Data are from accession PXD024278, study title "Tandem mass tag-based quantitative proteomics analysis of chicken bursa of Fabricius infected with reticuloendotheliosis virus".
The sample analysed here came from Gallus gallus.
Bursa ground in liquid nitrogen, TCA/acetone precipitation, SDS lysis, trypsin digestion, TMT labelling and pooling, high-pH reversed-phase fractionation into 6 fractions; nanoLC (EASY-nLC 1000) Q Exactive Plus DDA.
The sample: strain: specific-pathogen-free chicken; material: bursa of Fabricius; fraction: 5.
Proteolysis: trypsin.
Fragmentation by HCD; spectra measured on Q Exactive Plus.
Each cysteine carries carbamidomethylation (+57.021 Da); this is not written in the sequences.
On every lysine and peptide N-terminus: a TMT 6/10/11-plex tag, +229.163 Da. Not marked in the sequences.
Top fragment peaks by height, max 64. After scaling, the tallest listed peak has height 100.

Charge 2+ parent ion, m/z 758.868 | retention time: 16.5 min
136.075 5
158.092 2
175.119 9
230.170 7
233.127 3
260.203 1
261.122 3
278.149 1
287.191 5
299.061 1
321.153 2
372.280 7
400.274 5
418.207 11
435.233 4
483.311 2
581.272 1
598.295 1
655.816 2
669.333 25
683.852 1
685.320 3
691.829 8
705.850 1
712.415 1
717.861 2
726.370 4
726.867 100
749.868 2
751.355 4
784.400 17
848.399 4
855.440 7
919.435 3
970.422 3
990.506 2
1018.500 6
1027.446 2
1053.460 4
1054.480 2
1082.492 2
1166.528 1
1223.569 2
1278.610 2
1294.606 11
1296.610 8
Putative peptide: GLM(+15.99)GEDAYPYR
Estimated probability: 0.99
PTMs: oxidation on M3
Molecular formula: C64[13C]4H102N15[15N]O21S
Monoisotopic mass: 1515.7231 Da
Cleavages seen: 7 of 10
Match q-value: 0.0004
Source protein: Pro-cathepsin H (CTSH, F5CE71)
Position in protein: 192-202
Taxon: Gallus gallus
Neutral mass: 1515.721 Da
Annotated peaks:
m/z 136.075: imm Y
m/z 158.092: y1-17
m/z 175.119: y1
m/z 230.170: tag ion
m/z 287.191: b1
m/z 321.153: y2-17
m/z 372.280: a2
m/z 400.274: b2
m/z 418.207: y3-17
m/z 435.233: y3
m/z 483.311: b3-64
m/z 581.272: y4-17
m/z 598.295: y4
m/z 669.333: y5
m/z 726.867: parent-64^2
m/z 784.400: b6-64
m/z 848.399: b6
m/z 855.440: b7-64
m/z 919.435: b7
m/z 970.422: y8
m/z 1018.500: b8-64
m/z 1053.460: y9-64
m/z 1082.492: b8
m/z 1278.610: b10-64